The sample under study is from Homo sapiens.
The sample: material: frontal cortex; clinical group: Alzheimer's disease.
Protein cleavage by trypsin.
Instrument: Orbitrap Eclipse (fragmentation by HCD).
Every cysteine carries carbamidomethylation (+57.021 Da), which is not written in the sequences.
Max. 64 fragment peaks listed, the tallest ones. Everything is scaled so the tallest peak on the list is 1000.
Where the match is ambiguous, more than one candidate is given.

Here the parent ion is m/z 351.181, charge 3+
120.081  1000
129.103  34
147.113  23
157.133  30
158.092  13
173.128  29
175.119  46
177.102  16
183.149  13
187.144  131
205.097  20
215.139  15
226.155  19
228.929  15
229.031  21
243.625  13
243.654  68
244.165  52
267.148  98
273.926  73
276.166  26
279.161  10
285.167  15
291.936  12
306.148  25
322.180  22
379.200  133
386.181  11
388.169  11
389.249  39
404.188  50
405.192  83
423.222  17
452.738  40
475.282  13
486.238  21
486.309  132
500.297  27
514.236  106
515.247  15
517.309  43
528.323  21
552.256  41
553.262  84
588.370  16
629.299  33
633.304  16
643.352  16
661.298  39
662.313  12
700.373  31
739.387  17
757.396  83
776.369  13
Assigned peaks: 147.113 -> y1 +K; 244.165 -> y2 +P; 528.323 -> y5 +RGA; 643.352 -> y6 +D; 322.180 -> y6(2+); 700.373 -> y7 +G; 757.396 -> y8 +G; 379.200 -> y8(2+); 452.738 -> y9(2+) +F; 129.103 -> y1-H2O; 226.155 -> y2-H2O; 739.387 -> y8-H2O; 267.148 -> a2; 177.102 -> FG-CO internal; 205.097 -> FG internal; 285.167 -> RGA internal; 386.181 -> GGDR internal; 120.081 -> F immonium
First choice: FFGGDRGAPK [almost certain, 99%]
Chemical formula: C48H70N14O13 | Theoretical neutral mass: 1050.5247 Da | Explained intensity: 55% | Bonds covered: 7 of 9 | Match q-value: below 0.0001 | Source protein: Myelin basic protein (MBP, P02686) | Location: 178-187 | Taxon: Homo sapiens | Order taken from the database: R6-A8